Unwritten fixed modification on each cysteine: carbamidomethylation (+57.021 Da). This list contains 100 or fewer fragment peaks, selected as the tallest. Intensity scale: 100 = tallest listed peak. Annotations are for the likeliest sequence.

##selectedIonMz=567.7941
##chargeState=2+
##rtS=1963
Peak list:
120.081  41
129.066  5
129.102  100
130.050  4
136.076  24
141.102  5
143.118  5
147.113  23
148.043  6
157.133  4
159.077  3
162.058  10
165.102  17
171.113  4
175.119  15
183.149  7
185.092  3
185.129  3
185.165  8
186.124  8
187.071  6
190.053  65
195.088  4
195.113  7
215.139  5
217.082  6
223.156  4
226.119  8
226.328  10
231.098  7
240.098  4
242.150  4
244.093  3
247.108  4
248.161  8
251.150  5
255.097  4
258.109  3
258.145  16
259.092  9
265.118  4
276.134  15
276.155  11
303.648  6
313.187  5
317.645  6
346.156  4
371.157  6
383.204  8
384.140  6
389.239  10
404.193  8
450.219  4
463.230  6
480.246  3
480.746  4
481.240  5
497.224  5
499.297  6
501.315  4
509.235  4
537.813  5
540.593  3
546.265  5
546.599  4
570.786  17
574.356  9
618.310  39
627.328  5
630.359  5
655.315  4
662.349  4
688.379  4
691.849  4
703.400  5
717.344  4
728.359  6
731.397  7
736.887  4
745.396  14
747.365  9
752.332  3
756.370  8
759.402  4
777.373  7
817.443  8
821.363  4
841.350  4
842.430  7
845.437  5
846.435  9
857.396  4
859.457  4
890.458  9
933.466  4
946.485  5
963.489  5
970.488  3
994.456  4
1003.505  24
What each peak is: 147.113: y1 +K, 248.161: y2 +T, 450.219: y4 +SD, 618.310: y6 +PA, 731.397: y7 +I, 859.457: y8 +Q, 276.134: b2 +FQ, 404.193: b3 +Q, 129.102: y1-H2O, 842.430: y8-NH3, 970.488: y9-NH3, 120.081: immonium F
Candidates:
  FQQIPASDTK (secure)
Molecular formula: C50H79N13O17; Error: +1.7 ppm; Cleavages seen: 6 of 9; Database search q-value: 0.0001; From protein: Regulator of G-protein signaling 14 (Rgs14, O08773); Neutral mass: 1133.574 Da; Order not fixed by the main ion series: F1-Q2, P5-A6, S7-D8

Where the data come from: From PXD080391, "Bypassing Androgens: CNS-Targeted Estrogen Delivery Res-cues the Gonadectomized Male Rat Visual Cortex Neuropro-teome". This one is from Rattus norvegicus. The study asks how androgen deprivation by orchiectomy changes the visual cortex proteome of male Brown Norway rats. It also tests whether brain-targeted estradiol delivery from DHED prodrug eye drops reverses these changes. The discovery comparison is intact (naive) versus orchiectomized rats, n=5 each; a second set compares orchiectomized rats given DHED or vehicle eye drops for 21 days. Sample conditions: strain: Brown Norway; material: visual cortex. Peptides were produced with trypsin as the protease. What were the spectra measured on? Orbitrap Exploris 480.